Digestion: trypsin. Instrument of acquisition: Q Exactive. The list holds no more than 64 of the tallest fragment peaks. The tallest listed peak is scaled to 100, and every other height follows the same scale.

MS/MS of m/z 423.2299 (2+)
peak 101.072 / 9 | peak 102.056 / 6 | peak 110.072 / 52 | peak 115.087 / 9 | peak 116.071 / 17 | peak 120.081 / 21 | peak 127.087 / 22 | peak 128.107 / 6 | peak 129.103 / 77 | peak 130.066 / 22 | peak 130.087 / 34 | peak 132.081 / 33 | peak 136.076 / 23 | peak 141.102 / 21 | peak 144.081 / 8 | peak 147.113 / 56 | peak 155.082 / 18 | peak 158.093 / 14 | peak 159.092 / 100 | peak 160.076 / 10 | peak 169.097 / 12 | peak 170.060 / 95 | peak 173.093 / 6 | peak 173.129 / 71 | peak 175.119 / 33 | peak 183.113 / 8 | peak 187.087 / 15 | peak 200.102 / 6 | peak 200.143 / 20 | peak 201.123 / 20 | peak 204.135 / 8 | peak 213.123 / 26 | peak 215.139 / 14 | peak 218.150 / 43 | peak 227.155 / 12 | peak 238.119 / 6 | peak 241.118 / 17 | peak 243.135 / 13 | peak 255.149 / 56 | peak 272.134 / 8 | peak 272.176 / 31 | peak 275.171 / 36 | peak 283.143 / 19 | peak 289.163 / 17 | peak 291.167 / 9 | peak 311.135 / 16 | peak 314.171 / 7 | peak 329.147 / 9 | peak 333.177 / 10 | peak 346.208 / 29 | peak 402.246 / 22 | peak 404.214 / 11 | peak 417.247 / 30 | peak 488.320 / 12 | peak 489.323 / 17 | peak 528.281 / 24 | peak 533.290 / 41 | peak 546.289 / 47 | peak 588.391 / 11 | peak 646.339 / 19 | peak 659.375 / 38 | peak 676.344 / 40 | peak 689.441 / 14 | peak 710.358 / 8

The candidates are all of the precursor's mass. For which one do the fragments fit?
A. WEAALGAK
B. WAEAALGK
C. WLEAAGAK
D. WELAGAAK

C, which is WLEAAGAK.

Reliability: very strong
Labelled peaks:
imm(W)	159.09
y1-H2O+	129.10
y1+	147.11
y6+	546.29
y2+	218.15
y7+	659.38
y3+	275.17
y1-NH3+	130.09
a2+	272.18
y5+	417.25
y4+	346.21
y6-H2O+	528.28
y2-NH3+	201.12
internal EAAG	329.15
internal LEA	314.17
imm(E)	102.06
internal AAG	200.10